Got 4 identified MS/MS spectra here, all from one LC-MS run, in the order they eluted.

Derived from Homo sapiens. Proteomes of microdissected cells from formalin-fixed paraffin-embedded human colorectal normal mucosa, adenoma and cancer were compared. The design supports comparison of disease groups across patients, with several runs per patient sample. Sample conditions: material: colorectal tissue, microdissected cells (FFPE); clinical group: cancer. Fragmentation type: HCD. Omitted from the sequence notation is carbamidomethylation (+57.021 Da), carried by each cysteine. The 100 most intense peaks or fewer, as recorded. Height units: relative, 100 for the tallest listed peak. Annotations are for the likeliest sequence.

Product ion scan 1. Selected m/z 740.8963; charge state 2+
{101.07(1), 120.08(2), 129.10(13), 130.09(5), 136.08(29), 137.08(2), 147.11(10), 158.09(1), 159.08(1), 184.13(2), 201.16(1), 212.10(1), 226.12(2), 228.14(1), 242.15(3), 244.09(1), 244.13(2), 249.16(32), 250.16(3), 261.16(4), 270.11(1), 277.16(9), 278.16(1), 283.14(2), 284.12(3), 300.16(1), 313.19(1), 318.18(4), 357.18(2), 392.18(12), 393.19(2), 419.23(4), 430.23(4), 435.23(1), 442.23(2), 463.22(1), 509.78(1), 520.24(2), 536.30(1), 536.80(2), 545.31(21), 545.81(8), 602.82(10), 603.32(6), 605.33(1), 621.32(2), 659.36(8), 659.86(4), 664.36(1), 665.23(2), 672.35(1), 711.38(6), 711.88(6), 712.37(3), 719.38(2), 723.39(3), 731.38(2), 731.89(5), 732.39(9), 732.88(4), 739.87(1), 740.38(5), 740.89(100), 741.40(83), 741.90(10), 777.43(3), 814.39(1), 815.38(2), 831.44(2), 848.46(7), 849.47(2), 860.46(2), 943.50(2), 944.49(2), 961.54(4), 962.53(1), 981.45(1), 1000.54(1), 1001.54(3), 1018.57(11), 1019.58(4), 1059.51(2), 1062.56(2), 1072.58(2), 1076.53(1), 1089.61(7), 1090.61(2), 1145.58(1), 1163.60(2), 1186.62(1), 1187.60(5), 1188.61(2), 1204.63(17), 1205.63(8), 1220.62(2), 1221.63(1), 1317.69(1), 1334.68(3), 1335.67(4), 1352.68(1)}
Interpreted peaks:
- y1 +K, 147.11
- y2 +N, 261.16
- y3 +G, 318.18
- y4 +T, 419.23
- y6 +TT, 621.32
- y7 +R, 777.43
- y8 +A, 848.46
- y9 +L, 961.54
- y10 +G, 1018.57
- y10^2, 509.78
- y11 +A, 1089.61
- y11^2, 545.31
- y12 +D, 1204.63
- y12^2, 602.82
- y13^2 +L, 659.36
- b2 +YL, 277.16
- b3 +D, 392.18
- b4 +A, 463.22
- b5 +G, 520.24
- b8 +LAR, 860.46
- b10 +TT, 1062.56
- b11 +T, 1163.60
- b12 +G, 1220.62
- b13 +N, 1334.68
- y1-H2O, 129.10
- y1-NH3, 130.09
- y2-NH3, 244.13
- y8-NH3, 831.44
- y10-H2O, 1000.54
- y10-NH3, 1001.54
- y11-NH3, 1072.58
- y11-H2O^2, 536.30
- y11-NH3^2, 536.80
- y12-H2O, 1186.62
- y12-NH3, 1187.60
- b9-H2O, 943.50
- b9-NH3, 944.49
- a2, 249.16
- a4, 435.23
- precursor-H2O^2, 731.89
- precursor-NH3^2, 732.39
- precursor^2, 740.89
- internal TG, 159.08
- internal AGL, 242.15
- internal DAG, 244.09
- internal LDA, 300.16
- internal AGLA, 313.19
- internal LDAG, 357.18
- imm(Y), 136.08
- imm(Y)+i, 137.08
- a2+i, 250.16
- b2+i, 278.16
- b3+i, 393.19
- y11^2+i, 545.81
- y12^2+i, 603.32
- y13^2+i, 659.86
- precursor^2+i, 741.40
- precursor^2+2i, 741.90
- y8+i, 849.47
- y9+i, 962.53
- y10+i, 1019.58
- y11+i, 1090.61
- y12-NH3+i, 1188.61
- y12+i, 1205.63
- b12+i, 1221.63
- b13+i, 1335.67
Call: YLDAGLARTTTGNK - very high, 99%
PTMs: none
Neutral mass: 1479.778 Da

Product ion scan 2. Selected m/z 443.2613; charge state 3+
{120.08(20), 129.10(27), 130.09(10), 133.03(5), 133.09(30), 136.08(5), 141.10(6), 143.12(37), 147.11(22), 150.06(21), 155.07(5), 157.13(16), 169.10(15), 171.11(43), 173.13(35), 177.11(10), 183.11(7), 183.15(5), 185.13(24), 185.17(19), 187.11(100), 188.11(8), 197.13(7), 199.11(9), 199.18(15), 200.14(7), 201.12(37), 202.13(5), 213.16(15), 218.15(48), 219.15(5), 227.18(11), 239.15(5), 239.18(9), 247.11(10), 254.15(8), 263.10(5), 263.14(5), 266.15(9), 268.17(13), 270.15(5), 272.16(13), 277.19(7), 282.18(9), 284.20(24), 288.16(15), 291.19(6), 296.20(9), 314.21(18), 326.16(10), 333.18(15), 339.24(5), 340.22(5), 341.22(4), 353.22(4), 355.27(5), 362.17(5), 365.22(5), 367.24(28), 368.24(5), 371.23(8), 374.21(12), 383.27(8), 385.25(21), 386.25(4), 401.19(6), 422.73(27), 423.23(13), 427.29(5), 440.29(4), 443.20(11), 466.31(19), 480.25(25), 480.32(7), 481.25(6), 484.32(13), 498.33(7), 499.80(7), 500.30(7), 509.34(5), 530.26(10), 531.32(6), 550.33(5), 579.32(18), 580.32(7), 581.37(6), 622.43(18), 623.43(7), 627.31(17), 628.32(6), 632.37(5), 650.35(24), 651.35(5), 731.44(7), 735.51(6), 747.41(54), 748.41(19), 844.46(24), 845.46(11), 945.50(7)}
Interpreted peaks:
- y1 +K, 147.11
- y2 +A, 218.15
- y3 +D, 333.18
- y4 +F, 480.25
- y5 +V, 579.32
- y6 +A, 650.35
- y7 +P, 747.41
- y7^2, 374.21
- y8 +P, 844.46
- y8^2, 422.73
- y9 +T, 945.50
- b2 +VA, 171.11
- b3 +L, 284.20
- b4 +V, 383.27
- b5 +T, 484.32
- b6 +P, 581.37
- y1-H2O, 129.10
- y1-NH3, 130.09
- y2-H2O, 200.14
- y2-NH3, 201.12
- b5-H2O, 466.31
- b8-H2O, 731.44
- a2, 143.12
- a4, 355.27
- internal PPA, 266.15
- internal PAV, 268.17
- internal LVT-H2O, 296.20
- internal LVT, 314.21
- internal VFD, 362.17
- internal PPAV, 365.22
- internal ALVT, 385.25
- internal PAVFD, 530.26
- internal PPAVFD, 627.31
- imm(F), 120.08
- y2-NH3+i, 202.13
- y2+i, 219.15
- internal ALVT+i, 386.25
- y8^2+i, 423.23
- y4+i, 481.25
- y5+i, 580.32
- internal PPAVFD+i, 628.32
- y6+i, 651.35
- y7+i, 748.41
- y8+i, 845.46
Call: VALVTPPAVFDAK - very high, 99%
PTMs: none
Neutral mass: 1326.762 Da

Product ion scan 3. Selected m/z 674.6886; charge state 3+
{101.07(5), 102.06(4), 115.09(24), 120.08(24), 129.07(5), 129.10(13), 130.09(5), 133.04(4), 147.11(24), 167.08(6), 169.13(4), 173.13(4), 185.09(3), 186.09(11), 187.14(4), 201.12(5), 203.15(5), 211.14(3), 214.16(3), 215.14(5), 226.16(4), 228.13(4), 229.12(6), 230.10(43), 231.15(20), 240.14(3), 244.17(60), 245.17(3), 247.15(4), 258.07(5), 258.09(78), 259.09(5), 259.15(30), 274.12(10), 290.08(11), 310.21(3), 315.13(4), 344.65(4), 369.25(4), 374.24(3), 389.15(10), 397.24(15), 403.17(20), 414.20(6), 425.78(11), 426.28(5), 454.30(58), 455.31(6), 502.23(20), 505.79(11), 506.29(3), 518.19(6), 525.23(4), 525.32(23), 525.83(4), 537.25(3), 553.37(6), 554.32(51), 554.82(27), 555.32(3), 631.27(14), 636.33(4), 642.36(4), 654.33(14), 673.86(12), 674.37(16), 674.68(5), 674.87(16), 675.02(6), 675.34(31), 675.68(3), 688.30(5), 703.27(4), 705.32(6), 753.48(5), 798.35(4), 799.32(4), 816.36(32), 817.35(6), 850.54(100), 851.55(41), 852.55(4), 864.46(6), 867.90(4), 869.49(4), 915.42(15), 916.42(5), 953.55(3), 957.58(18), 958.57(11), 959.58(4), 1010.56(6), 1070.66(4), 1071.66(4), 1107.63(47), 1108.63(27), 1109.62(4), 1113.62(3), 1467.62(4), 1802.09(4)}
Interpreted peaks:
- y1 +K, 147.11
- y2 +P, 244.17
- y4 +PL, 454.30
- y5 +V, 553.37
- y7 +SL, 753.48
- y8 +P, 850.54
- y8^2, 425.78
- y9 +C, 1010.56
- y9^2, 505.79
- y10 +P, 1107.63
- y10^2, 554.32
- b2 +IC, 274.12
- b3 +E, 403.17
- b4 +V, 502.23
- b5 +E, 631.27
- b6 +G, 688.30
- b7 +Q, 816.36
- b8 +V, 915.42
- y1-H2O, 129.10
- y1-NH3, 130.09
- y2-H2O, 226.16
- b7-H2O, 798.35
- b7-NH3, 799.32
- internal PS-H2O, 167.08
- internal SL-CO, 173.13
- internal PS, 185.09
- internal GQ, 186.09
- internal SL, 201.12
- internal PL, 211.14
- internal QV, 228.13
- internal EV, 229.12
- internal PC-CO, 230.10
- internal PC, 258.09
- internal CE, 290.08
- internal EGQ, 315.13
- internal CEV, 389.15
- internal PSLV, 397.24
- internal VEGQ, 414.20
- internal CEVE, 518.19
- internal PCPSLV, 654.33
- imm(Q), 101.07
- imm(E), 102.06
- imm(C(cam)), 133.04
- y2+i, 245.17
- internal PC+i, 259.09
- y8^2+i, 426.28
- y4+i, 455.31
- y9^2+i, 506.29
- y10^2+i, 554.82
- y10^2+2i, 555.32
- y8+i, 851.55
- b8+i, 916.42
- y10+i, 1108.63
- y10+2i, 1109.62
Call: ICEVEGQVPCPSLVPLPK - very high, 99%
PTMs: only the fixed ones
Neutral mass: 2021.044 Da

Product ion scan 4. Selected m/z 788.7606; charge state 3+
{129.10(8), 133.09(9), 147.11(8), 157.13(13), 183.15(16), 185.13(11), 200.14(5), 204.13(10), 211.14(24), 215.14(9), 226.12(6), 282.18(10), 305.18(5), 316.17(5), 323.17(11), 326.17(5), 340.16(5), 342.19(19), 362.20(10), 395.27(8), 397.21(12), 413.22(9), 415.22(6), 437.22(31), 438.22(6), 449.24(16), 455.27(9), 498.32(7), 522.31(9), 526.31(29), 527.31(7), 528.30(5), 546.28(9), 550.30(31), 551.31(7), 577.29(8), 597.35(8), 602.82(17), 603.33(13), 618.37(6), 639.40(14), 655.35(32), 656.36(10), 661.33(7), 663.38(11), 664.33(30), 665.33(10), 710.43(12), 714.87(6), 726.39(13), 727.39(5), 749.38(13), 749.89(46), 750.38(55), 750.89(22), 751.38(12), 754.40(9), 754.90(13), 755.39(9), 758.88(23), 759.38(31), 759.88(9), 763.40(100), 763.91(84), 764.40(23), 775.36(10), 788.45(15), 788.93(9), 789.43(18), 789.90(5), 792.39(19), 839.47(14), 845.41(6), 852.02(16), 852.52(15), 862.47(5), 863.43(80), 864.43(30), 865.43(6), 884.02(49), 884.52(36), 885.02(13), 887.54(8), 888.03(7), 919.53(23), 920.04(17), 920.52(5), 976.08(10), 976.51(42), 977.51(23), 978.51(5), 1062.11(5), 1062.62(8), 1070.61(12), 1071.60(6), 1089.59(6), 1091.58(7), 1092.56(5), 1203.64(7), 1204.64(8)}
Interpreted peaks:
- y1 +K, 147.11
- y2 +G, 204.13
- y3 +T, 305.18
- y4 +G, 362.20
- y5 +S, 449.24
- y6 +Q, 577.29
- y7 +S, 664.33
- y8 +Q, 792.39
- y9 +A, 863.43
- y10 +I, 976.51
- y11 +L, 1089.59
- y12 +N, 1203.64
- y14^2 +PQ, 714.87
- y15^2 +P, 763.40
- y21^3, 727.39
- b2 +AL, 185.13
- b3 +P, 282.18
- b4 +L, 395.27
- b5 +M, 526.31
- b6 +L, 639.40
- b7 +A, 710.43
- b8 +E, 839.47
- y1-H2O, 129.10
- y8-NH3, 775.36
- y9-H2O, 845.41
- y15-H2O^2, 754.40
- y15-NH3^2, 754.90
- a2, 157.13
- internal MLA, 316.17
- internal PPQ, 323.17
- internal PQN, 340.16
- internal PLM, 342.19
- internal PPQN, 437.22
- internal LPLM, 455.27
- internal PPQNL, 550.30
- internal PLMLAE, 655.35
- internal PPQNLI, 663.38
- internal PPQN+i, 438.22
- b5+i, 527.31
- internal PPQNL+i, 551.31
- internal PLMLAE+i, 656.36
- y7+i, 665.33
- y15^2+i, 763.91
- y15^2+2i, 764.40
- y9+i, 864.43
- y9+2i, 865.43
- y10+i, 977.51
- y12+i, 1204.64
Call: ALPLMLAEPPQNLIAQSQSGTGK - very high, 99%
PTMs: none
Neutral mass: 2363.260 Da